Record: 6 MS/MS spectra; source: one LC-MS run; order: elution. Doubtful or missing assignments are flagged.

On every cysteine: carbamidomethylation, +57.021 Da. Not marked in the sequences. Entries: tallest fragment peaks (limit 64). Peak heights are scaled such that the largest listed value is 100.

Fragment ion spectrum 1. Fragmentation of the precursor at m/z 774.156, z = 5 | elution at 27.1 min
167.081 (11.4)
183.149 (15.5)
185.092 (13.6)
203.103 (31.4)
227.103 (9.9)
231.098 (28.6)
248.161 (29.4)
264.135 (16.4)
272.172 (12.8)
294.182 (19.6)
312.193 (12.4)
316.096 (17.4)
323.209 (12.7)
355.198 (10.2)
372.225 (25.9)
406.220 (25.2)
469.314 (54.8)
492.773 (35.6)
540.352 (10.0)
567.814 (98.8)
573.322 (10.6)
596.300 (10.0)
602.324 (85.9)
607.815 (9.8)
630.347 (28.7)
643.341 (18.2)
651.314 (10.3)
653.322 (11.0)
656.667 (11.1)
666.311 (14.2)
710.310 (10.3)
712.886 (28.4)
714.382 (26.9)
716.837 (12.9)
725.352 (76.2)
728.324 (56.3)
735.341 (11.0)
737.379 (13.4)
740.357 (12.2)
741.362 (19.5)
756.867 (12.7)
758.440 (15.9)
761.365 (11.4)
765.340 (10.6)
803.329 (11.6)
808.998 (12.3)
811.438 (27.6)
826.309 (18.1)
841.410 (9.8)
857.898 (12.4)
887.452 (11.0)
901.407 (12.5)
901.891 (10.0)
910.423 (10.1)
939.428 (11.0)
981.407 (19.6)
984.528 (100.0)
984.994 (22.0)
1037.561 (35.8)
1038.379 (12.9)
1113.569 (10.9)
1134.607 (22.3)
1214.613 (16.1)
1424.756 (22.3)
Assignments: nothing assigned
Proposed sequence: no peptide assigned
Neutral mass: 3865.744 Da

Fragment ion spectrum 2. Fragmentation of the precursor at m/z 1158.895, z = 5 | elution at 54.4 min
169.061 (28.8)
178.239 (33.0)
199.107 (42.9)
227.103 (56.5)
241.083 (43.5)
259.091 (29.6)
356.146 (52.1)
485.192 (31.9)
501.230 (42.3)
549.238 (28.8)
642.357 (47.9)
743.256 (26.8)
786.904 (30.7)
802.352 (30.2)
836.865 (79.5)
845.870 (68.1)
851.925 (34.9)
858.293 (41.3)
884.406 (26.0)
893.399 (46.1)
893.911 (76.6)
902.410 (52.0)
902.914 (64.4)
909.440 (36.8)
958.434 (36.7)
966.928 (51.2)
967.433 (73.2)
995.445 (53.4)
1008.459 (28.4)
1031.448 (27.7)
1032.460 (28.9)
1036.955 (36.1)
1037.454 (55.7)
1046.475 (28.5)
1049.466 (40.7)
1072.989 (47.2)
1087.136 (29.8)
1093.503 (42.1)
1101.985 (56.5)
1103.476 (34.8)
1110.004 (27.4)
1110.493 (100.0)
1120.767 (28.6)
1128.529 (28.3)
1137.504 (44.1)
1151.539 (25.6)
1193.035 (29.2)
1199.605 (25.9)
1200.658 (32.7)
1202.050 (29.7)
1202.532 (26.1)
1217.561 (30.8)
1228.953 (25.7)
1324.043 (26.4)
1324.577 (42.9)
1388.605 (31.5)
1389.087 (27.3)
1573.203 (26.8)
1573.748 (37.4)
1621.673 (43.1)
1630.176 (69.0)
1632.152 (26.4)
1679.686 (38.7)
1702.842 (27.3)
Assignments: nothing assigned
Proposed sequence: unidentified
Neutral mass: 5789.439 Da

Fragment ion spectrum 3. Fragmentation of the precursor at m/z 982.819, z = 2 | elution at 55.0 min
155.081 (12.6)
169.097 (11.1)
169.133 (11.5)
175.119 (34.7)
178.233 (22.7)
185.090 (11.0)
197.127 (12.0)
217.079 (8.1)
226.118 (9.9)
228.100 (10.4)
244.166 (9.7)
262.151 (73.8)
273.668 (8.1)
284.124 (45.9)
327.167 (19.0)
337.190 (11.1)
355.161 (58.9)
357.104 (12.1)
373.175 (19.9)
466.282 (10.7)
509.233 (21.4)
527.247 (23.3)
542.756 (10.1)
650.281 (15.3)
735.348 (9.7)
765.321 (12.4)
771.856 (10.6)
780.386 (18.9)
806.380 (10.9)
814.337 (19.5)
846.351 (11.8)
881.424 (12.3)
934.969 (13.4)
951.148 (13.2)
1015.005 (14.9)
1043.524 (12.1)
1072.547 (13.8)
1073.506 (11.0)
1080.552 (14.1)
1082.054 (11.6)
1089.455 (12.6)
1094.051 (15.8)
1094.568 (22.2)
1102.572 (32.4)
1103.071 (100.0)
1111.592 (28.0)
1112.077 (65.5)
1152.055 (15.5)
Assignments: nothing assigned
Proposed sequence: no reliable match
Neutral mass: 1963.623 Da

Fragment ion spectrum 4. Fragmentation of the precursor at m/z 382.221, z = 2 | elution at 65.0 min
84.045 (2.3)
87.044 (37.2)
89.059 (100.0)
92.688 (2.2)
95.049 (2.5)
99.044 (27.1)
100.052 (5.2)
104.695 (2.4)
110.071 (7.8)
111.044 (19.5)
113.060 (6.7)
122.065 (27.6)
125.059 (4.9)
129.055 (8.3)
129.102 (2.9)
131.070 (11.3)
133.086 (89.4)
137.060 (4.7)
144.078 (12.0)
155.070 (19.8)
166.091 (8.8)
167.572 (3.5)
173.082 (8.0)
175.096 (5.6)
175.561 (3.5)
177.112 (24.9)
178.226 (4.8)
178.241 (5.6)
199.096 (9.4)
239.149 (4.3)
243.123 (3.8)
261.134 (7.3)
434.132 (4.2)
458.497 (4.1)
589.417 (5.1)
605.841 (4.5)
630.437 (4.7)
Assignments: nothing assigned
Proposed sequence: unidentified
Neutral mass: 762.427 Da

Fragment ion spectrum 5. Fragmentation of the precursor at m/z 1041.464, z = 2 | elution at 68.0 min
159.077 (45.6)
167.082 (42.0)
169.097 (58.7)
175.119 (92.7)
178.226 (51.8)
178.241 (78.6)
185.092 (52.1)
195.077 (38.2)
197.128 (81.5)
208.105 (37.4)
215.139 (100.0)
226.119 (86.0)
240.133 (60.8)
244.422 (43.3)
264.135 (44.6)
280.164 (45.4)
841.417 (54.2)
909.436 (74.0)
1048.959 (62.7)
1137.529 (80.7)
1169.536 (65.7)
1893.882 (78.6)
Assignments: nothing assigned
Proposed sequence: not identified
Neutral mass: 2080.913 Da

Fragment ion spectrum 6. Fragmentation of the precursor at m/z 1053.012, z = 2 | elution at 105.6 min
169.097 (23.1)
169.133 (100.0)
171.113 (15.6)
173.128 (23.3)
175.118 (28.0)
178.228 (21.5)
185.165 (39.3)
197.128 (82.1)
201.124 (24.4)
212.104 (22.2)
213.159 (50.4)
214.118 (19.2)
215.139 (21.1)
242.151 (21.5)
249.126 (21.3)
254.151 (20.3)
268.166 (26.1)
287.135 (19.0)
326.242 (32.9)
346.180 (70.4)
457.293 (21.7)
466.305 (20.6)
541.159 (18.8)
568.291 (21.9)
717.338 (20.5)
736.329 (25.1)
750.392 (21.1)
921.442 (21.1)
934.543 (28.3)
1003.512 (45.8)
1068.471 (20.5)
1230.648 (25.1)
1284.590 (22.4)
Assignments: nothing assigned
Proposed sequence: unknown
Neutral mass: 2104.009 Da

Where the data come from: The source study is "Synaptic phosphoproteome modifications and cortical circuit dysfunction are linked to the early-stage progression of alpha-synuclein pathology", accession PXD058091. The biological material was derived from Mus musculus. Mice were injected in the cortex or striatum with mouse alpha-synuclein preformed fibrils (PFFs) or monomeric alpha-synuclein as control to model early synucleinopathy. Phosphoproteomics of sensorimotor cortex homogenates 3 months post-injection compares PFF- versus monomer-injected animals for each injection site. Experimental condition: strain: C57; material: sensorimotor cortex homogenate; treatment: monomeric alpha-synuclein (control); time: 3 months post-injection; extract: phosphopeptide enrichment (PolyMAC). Proteolysis: trypsin. Data were collected with HCD fragmentation on Orbitrap Fusion Lumos.